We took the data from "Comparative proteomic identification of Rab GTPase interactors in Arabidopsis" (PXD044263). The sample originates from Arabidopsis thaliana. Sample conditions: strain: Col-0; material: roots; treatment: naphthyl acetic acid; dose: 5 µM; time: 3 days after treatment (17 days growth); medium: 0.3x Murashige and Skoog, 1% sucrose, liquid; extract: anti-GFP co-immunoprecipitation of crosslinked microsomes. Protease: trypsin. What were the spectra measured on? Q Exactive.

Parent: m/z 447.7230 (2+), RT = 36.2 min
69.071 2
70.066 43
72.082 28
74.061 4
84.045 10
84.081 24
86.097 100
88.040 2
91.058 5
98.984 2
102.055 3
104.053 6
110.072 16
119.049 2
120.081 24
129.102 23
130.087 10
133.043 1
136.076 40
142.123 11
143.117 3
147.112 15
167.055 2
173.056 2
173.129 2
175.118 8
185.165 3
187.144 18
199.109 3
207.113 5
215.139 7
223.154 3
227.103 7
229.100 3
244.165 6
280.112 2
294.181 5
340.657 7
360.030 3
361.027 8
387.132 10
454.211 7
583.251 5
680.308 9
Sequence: ITPEC(cam)FK (99%)
Modifications: carbamidomethylation on C5
Elemental formula: C40H63N9O12S
Calculated monoisotopic mass: 893.4317 Da
Mass error: -0.3 ppm
Bond coverage: 5 of 6
Order not shown by the fragments: I1-T2
Peak labels: 147.112 [y1], 294.181 [y2], 454.211 [y3], 583.251 [y4], 680.308 [y5], 340.657 [y5(2+)], 215.139 [b2], 129.102 [y1-18], 130.087 [y1-17], 187.144 [a2], 199.109 [internal-TP], 227.103 [internal-PE], 387.132 [internal-PEC(cam)], 70.066 [imm(P)], 74.061 [imm(T)], 84.045 [imm(E-18)], 84.081 [imm(K-17)], 86.097 [imm(L/I)], 102.055 [imm(E)], 120.081 [imm(F)], 133.043 [imm(C(cam))]